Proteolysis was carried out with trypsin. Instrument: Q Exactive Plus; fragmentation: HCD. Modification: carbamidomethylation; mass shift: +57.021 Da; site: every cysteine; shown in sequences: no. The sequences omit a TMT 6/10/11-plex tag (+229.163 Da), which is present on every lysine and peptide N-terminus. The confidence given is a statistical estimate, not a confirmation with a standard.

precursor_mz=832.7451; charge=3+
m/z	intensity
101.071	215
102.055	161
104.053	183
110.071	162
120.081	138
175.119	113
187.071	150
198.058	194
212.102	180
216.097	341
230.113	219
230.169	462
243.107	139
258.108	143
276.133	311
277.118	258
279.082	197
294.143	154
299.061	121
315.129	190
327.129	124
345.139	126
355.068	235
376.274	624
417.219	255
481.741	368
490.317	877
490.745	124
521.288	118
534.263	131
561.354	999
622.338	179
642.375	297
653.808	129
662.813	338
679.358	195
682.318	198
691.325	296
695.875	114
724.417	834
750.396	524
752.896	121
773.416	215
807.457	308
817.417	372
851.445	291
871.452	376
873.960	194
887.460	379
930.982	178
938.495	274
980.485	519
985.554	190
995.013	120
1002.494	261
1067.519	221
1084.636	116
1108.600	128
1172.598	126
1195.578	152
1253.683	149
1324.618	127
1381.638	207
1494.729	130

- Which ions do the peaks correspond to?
  561.354 is y(3); 490.317 is y(2); 724.417 is y(4); 376.274 is y(1); 750.396 is b(6); 980.485 is b(8); 230.169 is intact tag; 871.452 is y(5); 216.097 is int. SQ; 807.457 is y(5)-CH4SO; 851.445 is b(7); 938.495 is y(6)-CH4SO; 1002.494 is y(6); 1067.519 is b(9); 230.113 is int. TGA; 101.071 is imm Q; 1381.638 is b(12); 279.082 is int. MM[Oxidation]; 679.358 is b(5); 315.129 is int. QEG; 104.053 is imm M; 212.102 is int. TGA-H2O; 622.338 is b(4); 102.055 is imm E; 1195.578 is b(10); 187.071 is int. EG; 258.108 is int. QE; 120.081 is imm F; 1494.729 is b(13); 1108.600 is y(8)-CH4SO; 1324.618 is b(11); 1172.598 is y(8); 345.139 is int. ESQ; 327.129 is int. ESQ-H2O; 521.288 is b(3)

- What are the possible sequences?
  GSFTGATESQEGLMM[Oxidation]YANK - confident

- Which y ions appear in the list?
  y1, y2, y3, y4, y5, y6 and y8.

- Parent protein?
  Sigma-54-dependent Fis family transcriptional regulator (DQK91_21600, A0A6P1Z9N8), residues 220 to 238 (shared; other genes: 1).

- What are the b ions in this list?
  b3, b4, b5, b6, b7, b8, b9, b10, b11, b12 and b13.

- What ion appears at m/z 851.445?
  m/z 851.445, ion b(7), the first 7 residues (GSFTGAT), charge 1+.